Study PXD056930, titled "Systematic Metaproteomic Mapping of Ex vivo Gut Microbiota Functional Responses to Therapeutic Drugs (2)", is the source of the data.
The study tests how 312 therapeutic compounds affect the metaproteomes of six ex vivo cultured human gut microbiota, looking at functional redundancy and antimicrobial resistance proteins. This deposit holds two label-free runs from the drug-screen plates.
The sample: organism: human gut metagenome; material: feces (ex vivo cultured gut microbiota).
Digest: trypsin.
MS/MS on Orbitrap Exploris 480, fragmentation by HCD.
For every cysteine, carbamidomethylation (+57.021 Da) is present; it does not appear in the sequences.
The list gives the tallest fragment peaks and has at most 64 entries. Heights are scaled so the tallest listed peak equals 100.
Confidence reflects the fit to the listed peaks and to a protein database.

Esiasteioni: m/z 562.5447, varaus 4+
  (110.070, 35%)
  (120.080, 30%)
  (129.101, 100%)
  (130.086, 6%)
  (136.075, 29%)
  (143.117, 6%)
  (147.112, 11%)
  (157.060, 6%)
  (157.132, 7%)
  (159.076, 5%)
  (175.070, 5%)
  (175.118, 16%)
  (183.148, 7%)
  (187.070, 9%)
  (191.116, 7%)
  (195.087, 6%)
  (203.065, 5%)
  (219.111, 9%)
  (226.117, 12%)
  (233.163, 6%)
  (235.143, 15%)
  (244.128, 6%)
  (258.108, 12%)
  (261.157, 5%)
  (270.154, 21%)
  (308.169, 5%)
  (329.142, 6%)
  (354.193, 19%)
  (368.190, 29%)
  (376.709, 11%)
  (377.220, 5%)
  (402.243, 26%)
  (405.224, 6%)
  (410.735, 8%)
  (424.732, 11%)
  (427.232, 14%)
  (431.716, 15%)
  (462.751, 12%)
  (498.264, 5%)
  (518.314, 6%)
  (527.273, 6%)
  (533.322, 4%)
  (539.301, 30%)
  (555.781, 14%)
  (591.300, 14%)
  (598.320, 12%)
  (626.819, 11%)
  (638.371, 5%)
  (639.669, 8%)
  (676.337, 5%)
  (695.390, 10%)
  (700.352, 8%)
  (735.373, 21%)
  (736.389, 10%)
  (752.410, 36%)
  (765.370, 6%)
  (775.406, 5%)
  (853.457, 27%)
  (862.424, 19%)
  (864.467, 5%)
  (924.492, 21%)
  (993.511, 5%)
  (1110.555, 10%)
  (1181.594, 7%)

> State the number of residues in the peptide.
23 residues in total.

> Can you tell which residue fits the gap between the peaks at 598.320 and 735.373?
Gap 137.053: histidine (H), residue mass 137.059.

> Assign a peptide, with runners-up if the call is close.
SDKPIGHLFAAGEATGGVHGAVR
Est. probability: 0.99
Could also be: nothing close

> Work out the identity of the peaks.
m/z 752.410: y8+
m/z 110.070: immonium H
m/z 539.301: y5+
m/z 120.080: immonium F
m/z 368.190: b7++
m/z 853.457: y9+
m/z 402.243: y4+
m/z 270.154: y5++
m/z 924.492: y10+
m/z 735.373: b7+
m/z 175.118: y1+
m/z 555.781: y12++
m/z 591.300: y13++
m/z 427.232: y9++
m/z 462.751: y10++
m/z 598.320: b6+
m/z 258.108: int(AGE)
m/z 424.732: b8++
m/z 626.819: y14++
m/z 376.709: y8++
m/z 1110.555: y12+
m/z 695.390: y7+
m/z 187.070: int(GE)
m/z 219.111: int(FA)
m/z 639.669: y20+++
m/z 700.352: y15++
m/z 1181.594: y13+
m/z 191.116: int(FA-CO)
m/z 233.163: int(LF-CO)
m/z 244.128: int(DK)
m/z 405.224: int(PIGH)
m/z 195.087: int(GH)
m/z 527.273: y11++
m/z 329.142: int(AAGE)
m/z 638.371: y6+
m/z 498.264: b9++
m/z 308.169: int(IGH)
m/z 175.070: a2+
m/z 159.076: int(TG)
m/z 261.157: int(LF)
m/z 203.065: b2+

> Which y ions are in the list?
y1, y4, y5, y6, y7, y8, y9, y10, y11, y12, y13, y14, y15 and y20.

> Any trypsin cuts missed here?
It has none.

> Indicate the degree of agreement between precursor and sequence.
Theoretical m/z = 562.5462, thus error = -2.6 ppm.